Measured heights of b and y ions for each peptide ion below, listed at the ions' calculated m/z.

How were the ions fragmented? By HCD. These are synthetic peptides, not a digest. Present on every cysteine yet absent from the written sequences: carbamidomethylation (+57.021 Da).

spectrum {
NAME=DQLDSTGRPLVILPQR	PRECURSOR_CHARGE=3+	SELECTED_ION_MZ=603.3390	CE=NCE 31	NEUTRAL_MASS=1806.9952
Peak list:
175.12;0.119 <y1>
200.62;0.010 <y3++>
244.09;0.496 <b2>
357.18;0.041 <b3>
400.23;0.127 <y3>
468.31;0.014 <y8++>
472.20;0.014 <b4>
513.31;0.061 <y4>
546.36;0.011 <y9++>
574.87;0.190 <y10++>
625.39;0.148 <y11++>
626.40;0.076 <y5>
668.91;0.726 <y12++>
725.47;0.044 <y6>
726.42;0.847 <y13++>
782.96;1.000 <y14++>
935.60;0.098 <y8>
}

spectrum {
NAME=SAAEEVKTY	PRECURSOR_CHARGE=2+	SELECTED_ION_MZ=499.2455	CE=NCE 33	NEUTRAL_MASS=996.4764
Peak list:
159.08;1.000 <b2>
182.08;0.274 <y1>
230.11;0.256 <b3>
283.13;0.174 <y2>
359.16;0.075 <b4>
384.69;0.027 <y6++>
411.22;0.448 <y3>
488.20;0.054 <b5>
510.29;0.196 <y4>
639.33;0.284 <y5>
768.38;0.223 <y6>
816.41;0.051 <b8>
839.41;0.269 <y7>
}

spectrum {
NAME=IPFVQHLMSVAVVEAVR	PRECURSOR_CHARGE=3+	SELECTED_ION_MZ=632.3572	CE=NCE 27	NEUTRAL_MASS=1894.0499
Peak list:
175.12;0.118 <y1>
211.14;0.224 <b2>
274.19;0.057 <y2>
287.17;0.071 <y5++>
336.71;0.074 <y6++>
345.22;0.195 <y3>
361.70;0.248 <b6++>
418.24;0.390 <b7++>
474.27;0.462 <y4>
483.77;0.204 <b8++>
527.28;0.330 <b9++>
573.34;0.833 <y5>
576.82;0.190 <b10++>
612.33;0.606 <b11++>
655.87;0.074 <y12++>
661.87;0.079 <b12++>
672.40;0.826 <y6>
711.40;0.129 <b13++>
719.90;0.081 <y13++>
722.40;0.268 <b6>
743.44;1.000 <y7>
769.43;0.085 <y14++>
835.48;0.155 <b7>
842.51;0.198 <y8>
842.96;0.552 <y15++>
891.49;0.740 <y16++>
929.54;0.470 <y9>
966.52;0.070 <b8>
1053.56;0.131 <b9>
1060.58;0.268 <y10>
1223.66;0.101 <b11>
}

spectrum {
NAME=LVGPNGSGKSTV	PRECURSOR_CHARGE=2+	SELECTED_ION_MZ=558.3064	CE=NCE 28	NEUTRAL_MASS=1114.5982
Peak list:
118.09;0.075 <y1>
213.16;0.361 <b2>
219.13;0.090 <y2>
270.18;0.111 <b3>
306.17;0.023 <y3>
375.19;0.013 <y8++>
423.72;0.460 <y9++>
452.23;1.000 <y10++>
481.28;0.025 <b5>
491.28;0.101 <y5>
499.77;0.035 <b11++>
501.76;0.146 <y11++>
538.30;0.014 <b6>
578.31;0.115 <y6>
635.34;0.234 <y7>
749.38;0.158 <y8>
810.45;0.027 <b9>
846.43;0.201 <y9>
897.48;0.034 <b10>
903.45;0.988 <y10>
998.53;0.032 <b11>
1002.52;0.063 <y11>
}

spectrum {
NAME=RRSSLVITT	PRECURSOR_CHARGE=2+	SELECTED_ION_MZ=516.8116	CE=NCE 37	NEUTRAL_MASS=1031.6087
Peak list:
120.07;0.460 <y1>
221.11;0.457 <y2>
244.14;0.072 <b4++>
300.68;0.318 <b5++>
313.21;0.057 <b2>
350.22;1.000 <b6++>
406.76;0.588 <b7++>
457.28;0.279 <b8++>
600.36;0.212 <b5>
699.43;0.492 <b6>
812.51;0.158 <b7>
}

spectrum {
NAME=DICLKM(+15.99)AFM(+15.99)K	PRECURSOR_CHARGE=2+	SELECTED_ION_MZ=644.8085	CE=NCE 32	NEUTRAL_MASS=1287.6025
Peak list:
147.11;1.000 <y1>
229.12;0.507 <b2>
294.15;0.315 <y2>
389.15;0.852 <b3>
502.23;0.166 <b4>
512.25;0.236 <y4>
530.75;0.657 <y8++>
587.30;0.303 <y9++>
659.29;0.276 <y5>
787.38;0.370 <y6>
848.40;0.262 <b7>
900.47;0.296 <y7>
1060.50;0.531 <y8>
}

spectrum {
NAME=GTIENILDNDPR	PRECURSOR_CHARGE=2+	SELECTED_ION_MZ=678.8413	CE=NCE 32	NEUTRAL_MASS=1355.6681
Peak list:
159.08;0.020 <b2>
175.12;0.038 <y1>
272.17;1.000 <y2>
365.18;0.002 <y6++>
387.20;0.009 <y3>
401.20;0.023 <b4>
501.24;0.062 <y4>
515.25;0.020 <b5>
616.27;0.118 <y5>
628.33;0.031 <b6>
729.35;0.316 <y6>
741.41;0.004 <b7>
842.44;0.090 <y7>
956.48;0.151 <y8>
1085.51;0.107 <b10>
1085.52;0.107 <y9>
1198.61;0.013 <y10>
}

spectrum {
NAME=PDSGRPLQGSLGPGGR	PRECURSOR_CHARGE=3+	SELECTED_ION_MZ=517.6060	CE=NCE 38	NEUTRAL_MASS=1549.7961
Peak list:
175.12;0.112 <y1>
193.61;0.060 <y4++>
213.09;0.130 <b2>
222.12;0.019 <y5++>
232.14;0.012 <y2>
257.12;0.021 <b5++>
289.16;0.056 <y3>
300.12;0.021 <b3>
362.19;0.014 <b7++>
386.21;0.191 <y4>
443.24;0.371 <y5>
454.73;0.042 <b9++>
498.25;0.028 <b10++>
513.24;0.039 <b5>
519.79;0.034 <y11++>
556.32;0.108 <y6>
626.35;0.096 <y13++>
643.35;0.066 <y7>
669.87;0.820 <y14++>
700.37;0.188 <y8>
723.38;0.034 <b7>
727.38;1.000 <y15++>
828.43;0.056 <y9>
908.46;0.028 <b9>
941.52;0.019 <y10>
995.49;0.032 <b10>
1038.57;0.149 <y11>
}

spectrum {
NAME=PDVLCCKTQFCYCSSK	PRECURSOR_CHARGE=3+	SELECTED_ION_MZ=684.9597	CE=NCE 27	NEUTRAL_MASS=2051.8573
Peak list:
147.11;0.651 <y1>
213.09;0.726 <b2>
234.14;0.137 <y2>
312.16;0.711 <b3>
321.18;0.125 <y3>
425.24;0.144 <b4>
476.19;0.134 <y7++>
585.27;0.149 <b5>
734.80;0.299 <y11++>
804.30;0.221 <y6>
814.82;0.941 <y12++>
871.36;1.000 <y13++>
920.90;0.674 <y14++>
951.37;0.255 <y7>
978.41;0.979 <y15++>
1079.43;0.209 <y8>
1180.48;0.188 <y9>
}

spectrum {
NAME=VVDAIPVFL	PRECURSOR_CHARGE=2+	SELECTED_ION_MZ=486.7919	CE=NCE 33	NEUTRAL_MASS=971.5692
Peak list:
132.10;0.487 <y1>
199.14;0.318 <b2>
279.17;0.832 <y2>
314.17;0.551 <b3>
385.21;1.000 <b4>
475.29;0.247 <y4>
498.29;0.414 <b5>
}

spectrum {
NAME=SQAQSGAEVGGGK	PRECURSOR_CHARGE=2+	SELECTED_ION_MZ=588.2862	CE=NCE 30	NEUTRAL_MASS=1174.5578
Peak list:
204.13;0.024 <y2>
216.10;1.000 <b2>
261.16;0.072 <y3>
287.14;0.365 <b3>
318.18;0.274 <y4>
415.19;0.052 <b4>
417.25;0.167 <y5>
445.22;0.021 <y10++>
502.23;0.037 <b5>
544.77;0.007 <y12++>
546.29;0.105 <y6>
617.33;0.084 <y7>
674.35;0.374 <y8>
761.38;0.825 <y9>
858.40;0.006 <b9>
889.44;0.267 <y10>
960.47;0.865 <y11>
}

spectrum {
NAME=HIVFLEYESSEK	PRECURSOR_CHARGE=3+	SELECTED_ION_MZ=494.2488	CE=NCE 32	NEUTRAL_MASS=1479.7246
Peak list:
147.11;0.272 <y1>
251.15;0.472 <b2>
276.16;0.109 <y2>
350.22;0.454 <b3>
363.19;0.197 <y3>
370.21;0.027 <b6++>
371.67;0.077 <y6++>
450.22;0.699 <y4>
497.29;1.000 <b4>
579.26;0.504 <y5>
610.37;0.414 <b5>
739.41;0.274 <b6>
742.33;0.708 <y6>
871.37;0.230 <y7>
}